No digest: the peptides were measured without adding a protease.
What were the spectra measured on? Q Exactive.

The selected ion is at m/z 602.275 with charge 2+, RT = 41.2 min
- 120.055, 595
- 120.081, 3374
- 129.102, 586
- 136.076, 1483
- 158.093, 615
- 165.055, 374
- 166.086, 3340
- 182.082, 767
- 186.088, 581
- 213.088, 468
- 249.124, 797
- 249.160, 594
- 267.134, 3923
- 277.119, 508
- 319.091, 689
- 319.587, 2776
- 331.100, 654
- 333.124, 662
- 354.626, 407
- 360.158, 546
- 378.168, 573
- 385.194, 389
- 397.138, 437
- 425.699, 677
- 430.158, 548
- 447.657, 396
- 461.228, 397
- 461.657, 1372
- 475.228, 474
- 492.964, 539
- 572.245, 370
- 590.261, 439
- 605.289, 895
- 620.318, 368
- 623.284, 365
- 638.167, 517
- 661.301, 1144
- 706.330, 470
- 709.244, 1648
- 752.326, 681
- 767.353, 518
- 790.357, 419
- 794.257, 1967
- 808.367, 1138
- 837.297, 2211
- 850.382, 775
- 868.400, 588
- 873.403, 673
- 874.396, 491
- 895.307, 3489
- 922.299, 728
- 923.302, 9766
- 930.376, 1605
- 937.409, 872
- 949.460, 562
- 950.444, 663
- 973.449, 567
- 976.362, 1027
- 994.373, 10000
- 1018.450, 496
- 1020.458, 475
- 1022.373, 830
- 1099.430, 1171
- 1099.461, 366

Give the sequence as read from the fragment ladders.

The neutral mass is 1202.535 Da for the 2+ precursor at m/z 602.275.

y series, C-terminal residue first, counted from water plus a proton (19.018):
y1 166.086: +147.068 = F
y2 267.134: +101.048 = T
y? 1018.450: +751.316 = a gap, not read here
The gap from the last y ion to the whole peptide (MH+) is 185.09, which corresponds to a gap that fits A + N, or G + Q (order open)

b ions in order from the N-terminus, measured from a proton (1.007):
b2 186.088: +185.081 = a gap that fits A + N, or G + Q (order open)
b3 333.124: +147.036 = M(+15.99)
b5 590.261: +257.137 = a gap that fits E + K, or R + T (order open)
b6 661.301: +71.040 = A
b7 808.367: +147.066 = F
b8 937.409: +129.042 = E
From the final b ion to the whole peptide (MH+ minus water): 248.12 = a gap that fits F + T (order open)

So far the sequence reads [gap 185.081]M[Oxidation][gap 257.137]AFETF, with masses in place of the unread parts.

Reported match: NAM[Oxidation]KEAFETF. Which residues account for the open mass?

NA weighs 185.080, for the gap of 185.081.
KE weighs 257.138, for the gap of 257.137.
The whole peptide comes to 1202.528 Da, against 1202.535 measured.

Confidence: very high, 99%
Fragment annotation:
y1 166.086
y2 267.134
y8 1018.450
b2 186.088
b3 333.124
b5 590.261
b6 661.301
b7 808.367
b8 937.409
y2-H2O 249.124
y3-H2O 378.168
b5-H2O 572.245
b7-H2O 790.357
b9-H2O 1020.458
a2 158.093
F immonium 120.081